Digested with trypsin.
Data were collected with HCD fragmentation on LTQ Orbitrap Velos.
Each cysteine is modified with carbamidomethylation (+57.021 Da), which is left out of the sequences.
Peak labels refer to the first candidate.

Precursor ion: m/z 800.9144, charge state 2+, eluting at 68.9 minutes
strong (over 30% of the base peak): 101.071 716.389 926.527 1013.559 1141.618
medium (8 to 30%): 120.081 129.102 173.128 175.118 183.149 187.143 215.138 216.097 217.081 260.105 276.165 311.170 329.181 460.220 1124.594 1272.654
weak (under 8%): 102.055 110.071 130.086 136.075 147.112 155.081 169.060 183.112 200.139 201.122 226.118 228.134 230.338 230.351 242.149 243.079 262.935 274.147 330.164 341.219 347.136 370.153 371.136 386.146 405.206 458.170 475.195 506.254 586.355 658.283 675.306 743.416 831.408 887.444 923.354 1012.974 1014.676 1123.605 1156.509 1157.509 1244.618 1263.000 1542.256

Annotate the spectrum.
immonium Q	101.071
immonium E	102.055
a2	173.128
y1	175.118
b2-18	183.112
internal-LT-28	187.143
b2	201.122
internal-LT	215.138
internal-SQ	216.097
internal-QM	260.105
y2	276.165
b3-18	311.170
b3	329.181
internal-SQM	347.136
y3	405.206
b4	460.220
internal-SQMQ	475.195
y4	506.254
b6-17	658.283
b6	675.306
y6	716.389
y8	926.527
y9	1013.559
y10-18	1123.605
y10-17	1124.594
y10	1141.618
y11	1272.654

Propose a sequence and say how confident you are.
LSQMQSPIPLTETR
Confidence: 90%
Competing matches: none

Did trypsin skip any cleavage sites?
No, none.

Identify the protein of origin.
Cytoplasmic tRNA 2-thiolation protein 2 (CTU2, Q2VPK5), residues 414 to 427.

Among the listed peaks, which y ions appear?
y1, y2, y3, y4, y6, y8, y9, y10 and y11.